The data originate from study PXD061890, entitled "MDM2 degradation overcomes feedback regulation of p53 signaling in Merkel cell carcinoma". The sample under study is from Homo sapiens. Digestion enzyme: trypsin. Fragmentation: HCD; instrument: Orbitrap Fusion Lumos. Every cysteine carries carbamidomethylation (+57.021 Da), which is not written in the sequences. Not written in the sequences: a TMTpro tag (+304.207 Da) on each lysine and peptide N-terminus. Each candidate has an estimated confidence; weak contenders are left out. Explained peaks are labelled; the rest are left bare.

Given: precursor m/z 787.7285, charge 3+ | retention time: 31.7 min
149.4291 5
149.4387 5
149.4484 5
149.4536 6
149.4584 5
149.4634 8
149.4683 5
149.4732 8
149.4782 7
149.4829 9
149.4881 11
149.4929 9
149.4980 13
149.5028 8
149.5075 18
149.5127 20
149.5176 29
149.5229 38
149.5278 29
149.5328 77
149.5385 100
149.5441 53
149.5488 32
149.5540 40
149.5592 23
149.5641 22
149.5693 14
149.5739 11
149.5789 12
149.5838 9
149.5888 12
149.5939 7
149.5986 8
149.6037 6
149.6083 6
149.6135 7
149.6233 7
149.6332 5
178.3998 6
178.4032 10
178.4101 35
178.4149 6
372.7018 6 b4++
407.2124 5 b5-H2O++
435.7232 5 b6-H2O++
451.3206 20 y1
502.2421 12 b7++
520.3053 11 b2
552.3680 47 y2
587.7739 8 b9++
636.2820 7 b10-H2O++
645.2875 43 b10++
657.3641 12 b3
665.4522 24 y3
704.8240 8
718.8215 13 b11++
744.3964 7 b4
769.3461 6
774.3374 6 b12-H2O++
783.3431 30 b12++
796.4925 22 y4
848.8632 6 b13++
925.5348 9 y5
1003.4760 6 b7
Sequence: SQHSSGN[+0.9840]GNDFEMITK
Confidence: 95%
Could also be: none
Mods: deamidation on N7
Calculated mass: 2360.1564 Da
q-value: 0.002
Taxon: Homo sapiens
Precursor neutral mass: 2360.164 Da